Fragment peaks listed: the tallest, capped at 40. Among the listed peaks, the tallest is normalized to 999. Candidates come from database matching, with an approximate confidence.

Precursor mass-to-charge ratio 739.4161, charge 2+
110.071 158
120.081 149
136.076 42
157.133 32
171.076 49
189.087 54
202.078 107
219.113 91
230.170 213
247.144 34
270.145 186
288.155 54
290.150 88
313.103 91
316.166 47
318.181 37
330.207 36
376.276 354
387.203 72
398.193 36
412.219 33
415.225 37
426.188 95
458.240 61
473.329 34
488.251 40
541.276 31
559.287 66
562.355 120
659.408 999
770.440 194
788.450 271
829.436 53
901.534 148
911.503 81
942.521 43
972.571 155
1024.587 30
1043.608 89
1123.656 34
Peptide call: TSVFAAIEPWK(tmt) (prob. 99%)
Modified residues: a TMT 6/10/11-plex tag on K11; Chemical formula: C68[13C]4H109N14[15N]O18; Explained intensity: 75%; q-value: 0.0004; Residues the ladder does not order: T1-S2
Assignments:
y(1)	376.276
y(2)	562.355
y(3)	659.408
y(4)	788.450
y(5)	901.534
y(6)	972.571
y(7)	1043.608
b(2)	189.087
b(3)	288.155
y(4)-18	770.440
b(2)-18	171.076
b(3)-18	270.145
b(5)-18	488.251
b(6)-18	559.287
int FA	219.113
int VF	247.144
int FAA	290.150
int VFA	318.181
imm F	120.081
whole tag	230.170

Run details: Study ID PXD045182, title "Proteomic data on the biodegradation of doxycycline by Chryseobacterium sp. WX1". The specimen is from Chryseobacterium sp. P567. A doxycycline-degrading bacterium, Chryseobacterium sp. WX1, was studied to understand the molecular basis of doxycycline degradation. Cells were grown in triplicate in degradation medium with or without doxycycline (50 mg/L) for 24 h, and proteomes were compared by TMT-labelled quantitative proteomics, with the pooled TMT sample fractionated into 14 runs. Sample conditions: strain: WX1; material: cells; time: 24 h; medium: doxycycline degradation medium. Protease used: trypsin. Fragmentation by HCD; spectra measured on Orbitrap Exploris 480.